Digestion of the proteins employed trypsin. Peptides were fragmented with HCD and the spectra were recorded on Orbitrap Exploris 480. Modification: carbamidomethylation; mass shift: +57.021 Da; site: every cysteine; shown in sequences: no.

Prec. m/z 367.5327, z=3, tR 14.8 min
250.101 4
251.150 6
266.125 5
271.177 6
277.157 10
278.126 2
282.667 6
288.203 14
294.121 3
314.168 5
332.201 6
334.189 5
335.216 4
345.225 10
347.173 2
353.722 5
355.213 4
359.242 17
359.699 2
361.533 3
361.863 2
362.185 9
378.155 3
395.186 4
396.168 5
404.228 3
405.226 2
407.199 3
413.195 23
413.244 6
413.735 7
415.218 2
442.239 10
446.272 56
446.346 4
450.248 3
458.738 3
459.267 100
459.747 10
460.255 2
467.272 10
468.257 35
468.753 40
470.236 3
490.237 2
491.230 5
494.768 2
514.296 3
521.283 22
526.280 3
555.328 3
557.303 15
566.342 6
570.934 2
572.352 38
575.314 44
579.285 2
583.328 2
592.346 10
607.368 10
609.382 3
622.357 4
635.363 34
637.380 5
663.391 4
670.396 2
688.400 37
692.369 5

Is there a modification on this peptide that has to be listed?
No, none to report.

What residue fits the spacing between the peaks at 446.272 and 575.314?
Measured gap 129.042 versus residue mass 129.043: a match to glutamate (E).

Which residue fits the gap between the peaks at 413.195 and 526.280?
Spacing 113.085 -> leucine or isoleucine (L/I), residue mass 113.084.

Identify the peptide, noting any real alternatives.
- FQHIESALR (confident)

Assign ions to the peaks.
251.150 = int. HI, 266.125 = int. QH, 271.177 = y2-NH3+, 288.203 = y2+, 359.242 = y3+, 361.533 = parent-H2O+++, 361.863 = parent-NH3+++, 395.186 = b3-H2O+, 396.168 = b3-NH3+, 404.228 = y7-H2O++, 407.199 = b7++, 413.195 = b3+, 446.272 = y4+, 468.257 = y8-H2O++, 468.753 = y8-NH3++, 526.280 = b4+, 557.303 = y5-H2O+, 575.314 = y5+, 670.396 = y6-H2O+, 688.400 = y6+

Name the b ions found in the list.
b3, b4 and b7.